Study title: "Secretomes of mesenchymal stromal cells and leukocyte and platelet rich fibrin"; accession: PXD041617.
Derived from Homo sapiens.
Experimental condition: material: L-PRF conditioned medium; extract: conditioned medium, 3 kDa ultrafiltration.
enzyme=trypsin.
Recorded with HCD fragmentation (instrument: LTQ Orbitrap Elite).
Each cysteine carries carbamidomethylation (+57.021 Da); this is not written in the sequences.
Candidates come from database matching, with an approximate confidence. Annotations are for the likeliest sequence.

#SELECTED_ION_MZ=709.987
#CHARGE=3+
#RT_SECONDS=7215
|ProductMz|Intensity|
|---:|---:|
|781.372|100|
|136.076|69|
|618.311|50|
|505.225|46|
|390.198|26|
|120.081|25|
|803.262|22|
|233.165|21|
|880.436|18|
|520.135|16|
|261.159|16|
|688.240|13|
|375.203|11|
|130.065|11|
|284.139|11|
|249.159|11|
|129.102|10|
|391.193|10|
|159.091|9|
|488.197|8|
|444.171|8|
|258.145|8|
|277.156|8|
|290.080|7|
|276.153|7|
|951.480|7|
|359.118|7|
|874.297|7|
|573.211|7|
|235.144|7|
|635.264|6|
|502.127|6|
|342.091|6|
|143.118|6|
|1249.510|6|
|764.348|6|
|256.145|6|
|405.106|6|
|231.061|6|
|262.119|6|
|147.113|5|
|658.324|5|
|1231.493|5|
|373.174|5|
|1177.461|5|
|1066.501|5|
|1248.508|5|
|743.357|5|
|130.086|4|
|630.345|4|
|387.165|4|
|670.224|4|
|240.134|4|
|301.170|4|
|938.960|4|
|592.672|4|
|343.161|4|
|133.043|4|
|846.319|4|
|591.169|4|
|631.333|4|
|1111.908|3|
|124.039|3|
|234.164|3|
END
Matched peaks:
  147.113 y1 +K
  276.153 y2 +E
  390.198 y3 +N
  505.225 y4 +D
  618.311 y5 +L
  781.372 y6 +Y
  391.193 y6^2
  880.436 y7 +V
  951.480 y8 +A
  1066.501 y9 +D
  261.159 b2 +LF
  375.203 b3 +N
  658.324 b5 +PW
  1177.461 b9
  1248.508 b10 +A
  129.102 y1-H2O
  130.086 y1-NH3
  258.145 y2-H2O
  373.174 y3-NH3
  488.197 y4-NH3
  764.348 y6-NH3
  1231.493 b10-NH3
  233.165 a2
  231.061 internal DD
  249.159 internal YL-CO
  256.145 internal PW-CO
  262.119 internal FN
  277.156 internal YL
  284.139 internal PW
  290.080 internal CE
  343.161 internal LDN
  359.118 internal DNE
  405.106 internal CED
  444.171 internal PWC
  520.135 internal CEDD
  573.211 internal PWCE
  688.240 internal PWCED
  803.262 internal PWCEDD
  120.081 imm. F
  133.043 imm. C(cam)
  136.076 imm. Y
  159.091 imm. W
  1249.510 b10 isotope
Peptide: LFNPWCEDDAVYLDNEK (90%)
Mods: only the fixed ones; Molecular formula: C95H134N22O32S; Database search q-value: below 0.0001; Protein: Coagulation factor XIII A chain (F13A1, P00488); Location: 184-200; Protein's organism: Homo sapiens; Measured neutral mass: 2126.939 Da